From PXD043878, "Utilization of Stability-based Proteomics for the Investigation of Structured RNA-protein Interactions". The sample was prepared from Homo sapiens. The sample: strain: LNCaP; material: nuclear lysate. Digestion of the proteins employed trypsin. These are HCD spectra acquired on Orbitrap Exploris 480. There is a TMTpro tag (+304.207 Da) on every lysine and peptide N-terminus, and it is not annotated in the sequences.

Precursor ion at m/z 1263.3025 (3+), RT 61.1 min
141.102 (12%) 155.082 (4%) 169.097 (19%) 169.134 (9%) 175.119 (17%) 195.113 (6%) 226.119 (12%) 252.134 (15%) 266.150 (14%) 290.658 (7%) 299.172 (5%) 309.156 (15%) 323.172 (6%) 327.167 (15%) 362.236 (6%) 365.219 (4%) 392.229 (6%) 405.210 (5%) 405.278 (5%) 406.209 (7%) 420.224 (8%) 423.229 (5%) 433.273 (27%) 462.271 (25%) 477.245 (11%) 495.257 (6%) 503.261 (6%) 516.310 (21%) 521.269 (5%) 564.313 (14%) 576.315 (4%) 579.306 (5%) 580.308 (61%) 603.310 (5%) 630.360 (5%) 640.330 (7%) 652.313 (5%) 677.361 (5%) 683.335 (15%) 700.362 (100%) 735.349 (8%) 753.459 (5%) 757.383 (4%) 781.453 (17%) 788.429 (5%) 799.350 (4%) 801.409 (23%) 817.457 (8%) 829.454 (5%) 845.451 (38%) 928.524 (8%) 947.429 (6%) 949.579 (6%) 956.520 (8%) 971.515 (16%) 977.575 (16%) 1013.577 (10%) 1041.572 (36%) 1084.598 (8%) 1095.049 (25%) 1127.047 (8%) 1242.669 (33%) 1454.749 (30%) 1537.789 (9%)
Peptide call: GAM[Oxidation]PPAPVPAGTPAPPGPATMM[Oxidation]PDGTLGLTPPTTER
Confidence in the match: 0.50
Also possible: GAM[Oxidation]PPAPVPAGTPAPPGPATM[Oxidation]MPDGTLGLTPPTTER, probability 0.40
Positional isomers that this scan does not fully resolve.
Protein: Non-POU domain-containing octamer-binding protein (NONO, Q15233); Taxon: Homo sapiens
Assigned peaks, taking the likeliest candidate: int. PA-CO at 141.102, int. PG at 155.082, int. PA at 169.097, y(1) at 175.119, int. PP at 195.113, int. PAG at 226.119, int. PPG at 252.134, int. PPA at 266.150, int. APPG at 323.172, int. PAGT at 327.167, b(1) at 362.236, int. PAPV at 365.219, y(3) at 405.210, a(2) at 405.278, int. PAPPG at 420.224, b(2) at 433.273, int. PPAPV at 462.271, int. PAGTPA at 495.257, b(3)-CH4SO at 516.310, int. PPGPAT at 521.269, b(3) at 580.308, y(5) at 603.310, b(4) at 677.361, y(6)-NH3 at 683.335, y(6) at 700.362, b(6)-CH4SO at 781.453, y(7) at 801.409, a(6) at 817.457, b(6) at 845.451, y(9) at 971.515, b(8)-CH4SO at 977.575, a(8) at 1013.577, b(8) at 1041.572, y(10) at 1084.598, y(22)-CH4SO 2+ at 1095.049, y(22) 2+ at 1127.047, y(12) at 1242.669, y(14) at 1454.749, y(15)-CH4SO at 1537.789